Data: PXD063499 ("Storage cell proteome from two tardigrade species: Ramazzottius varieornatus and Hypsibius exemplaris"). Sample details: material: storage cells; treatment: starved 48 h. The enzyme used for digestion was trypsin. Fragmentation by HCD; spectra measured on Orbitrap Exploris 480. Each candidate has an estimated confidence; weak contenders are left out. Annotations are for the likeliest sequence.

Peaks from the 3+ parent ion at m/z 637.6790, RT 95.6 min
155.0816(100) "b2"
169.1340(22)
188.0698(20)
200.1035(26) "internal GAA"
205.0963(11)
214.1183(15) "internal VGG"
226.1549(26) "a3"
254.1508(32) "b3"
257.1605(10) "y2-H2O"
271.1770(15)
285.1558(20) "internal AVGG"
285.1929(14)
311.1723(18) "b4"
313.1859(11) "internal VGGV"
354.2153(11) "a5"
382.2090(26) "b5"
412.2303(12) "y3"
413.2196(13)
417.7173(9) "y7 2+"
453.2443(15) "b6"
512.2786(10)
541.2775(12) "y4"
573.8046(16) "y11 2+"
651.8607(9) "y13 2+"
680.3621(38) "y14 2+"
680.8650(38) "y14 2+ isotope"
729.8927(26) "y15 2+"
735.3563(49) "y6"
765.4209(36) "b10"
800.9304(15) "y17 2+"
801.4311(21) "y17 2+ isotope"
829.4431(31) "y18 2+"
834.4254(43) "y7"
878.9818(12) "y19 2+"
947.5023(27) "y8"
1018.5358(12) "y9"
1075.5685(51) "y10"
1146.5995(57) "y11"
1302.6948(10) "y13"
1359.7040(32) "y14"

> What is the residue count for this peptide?
21 residues long.

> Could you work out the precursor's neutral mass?
(m/z − 1.00728) × 3 = 1910.015 Da.

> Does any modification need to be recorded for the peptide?
None to report.

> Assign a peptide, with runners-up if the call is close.
GPVGAAVGGVAGALVGHEHQK (99%)

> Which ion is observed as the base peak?
The peak at m/z 155.0816 is assigned to b2, which represents the first 2 residues (GP), charge 1+.